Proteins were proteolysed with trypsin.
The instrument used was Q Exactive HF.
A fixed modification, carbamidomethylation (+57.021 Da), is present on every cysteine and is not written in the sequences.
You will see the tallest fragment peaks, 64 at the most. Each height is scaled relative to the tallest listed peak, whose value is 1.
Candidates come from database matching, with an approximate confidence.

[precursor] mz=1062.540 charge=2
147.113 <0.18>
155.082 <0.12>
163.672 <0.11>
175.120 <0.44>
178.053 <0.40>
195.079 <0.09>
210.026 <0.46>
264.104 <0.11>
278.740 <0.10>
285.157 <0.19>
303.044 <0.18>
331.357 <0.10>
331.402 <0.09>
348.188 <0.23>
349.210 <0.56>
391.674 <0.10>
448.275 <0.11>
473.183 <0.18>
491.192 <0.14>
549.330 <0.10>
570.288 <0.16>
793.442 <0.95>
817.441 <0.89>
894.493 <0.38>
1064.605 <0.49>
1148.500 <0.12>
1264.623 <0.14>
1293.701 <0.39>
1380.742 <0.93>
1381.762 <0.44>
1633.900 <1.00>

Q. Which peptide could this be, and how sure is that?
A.
  ATTGCPGVSTQGLTPFTVTTK (99%)

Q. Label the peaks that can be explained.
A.
147.11  y1
349.21  y3
448.28  y4
549.33  y5
793.44  y7
894.49  y8
1064.61  y10
1293.70  y12
1380.74  y13
1633.90  y16
817.44  y16++
491.19  b5
155.08  b2-H2O
473.18  b5-H2O
570.29  int. PGVSTQ

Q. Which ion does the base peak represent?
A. At m/z 1633.900 the ion is y16, which denotes the last 16 residues (PGVSTQGLTPFTVTTK), charge 1+.

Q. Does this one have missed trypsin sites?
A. No.